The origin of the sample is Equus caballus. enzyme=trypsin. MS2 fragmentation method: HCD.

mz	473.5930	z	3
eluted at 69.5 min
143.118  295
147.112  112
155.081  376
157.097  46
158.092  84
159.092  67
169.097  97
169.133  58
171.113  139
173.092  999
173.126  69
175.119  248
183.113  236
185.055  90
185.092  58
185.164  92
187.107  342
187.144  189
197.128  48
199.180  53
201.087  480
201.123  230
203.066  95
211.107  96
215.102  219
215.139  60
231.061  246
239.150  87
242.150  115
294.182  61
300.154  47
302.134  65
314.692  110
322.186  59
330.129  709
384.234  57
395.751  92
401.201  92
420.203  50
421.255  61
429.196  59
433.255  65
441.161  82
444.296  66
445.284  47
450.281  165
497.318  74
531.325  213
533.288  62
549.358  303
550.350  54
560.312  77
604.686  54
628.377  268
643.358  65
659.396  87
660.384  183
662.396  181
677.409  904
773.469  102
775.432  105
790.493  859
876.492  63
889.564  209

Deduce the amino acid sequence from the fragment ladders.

A precursor at m/z 473.5930 with charge 3+ means a neutral mass of 1417.757 Da.

From the C-terminus, the y series, with water plus one proton (19.018) as its origin:
y1 147.112: +128.094 = K
y2 294.182: +147.070 = F
y3 450.281: +156.099 = R
y4 549.358: +99.077 = V
y5 677.409: +128.051 = Q
y6 790.493: +113.084 = L/I
y7 889.564: +99.071 = V
From the final y ion to the full peptide (MH+): 529.20 = a gap that this step does not resolve

b ladder from the N-terminus, baseline proton = 1.007:
b2 201.087: +200.080 = a gap that fits A + E, or C + P (order open)
b3 300.154: +99.067 = V

b 300.154 plus y 889.564 differs from the neutral mass plus two protons by 230.05 = a mass that would fit D + D

Combined: [200.080]V[230.05]VLQVRFK. These steps give only the mass of each gap. L is written for L/I.

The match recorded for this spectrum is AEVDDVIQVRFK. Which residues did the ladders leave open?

200.080: AE, 200.080 by calculation
230.05: DD, 230.054 by calculation
The whole peptide comes to 1417.757 Da, against 1417.757 measured.

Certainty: near certain, 99%
Annotated peaks: 173.092: a2, 677.409: y5, 790.493: y6, 330.129: internal-VDD, 201.087: b2, 187.107: internal-VD-CO, 549.358: y4, 231.061: internal-DD, 215.102: internal-VD, 889.564: y7, 660.384: y5-NH3, 450.281: y3, 242.150: internal-IQ, 147.112: y1, 773.469: y6-NH3, 203.066: internal-DD-CO, 395.751: y6++, 560.312: y9++, 497.318: internal-IQVR, 433.255: y3-NH3, 294.182: y2, 429.196: internal-VDDV, 384.234: internal-QVR, 300.154: b3, 445.284: y7++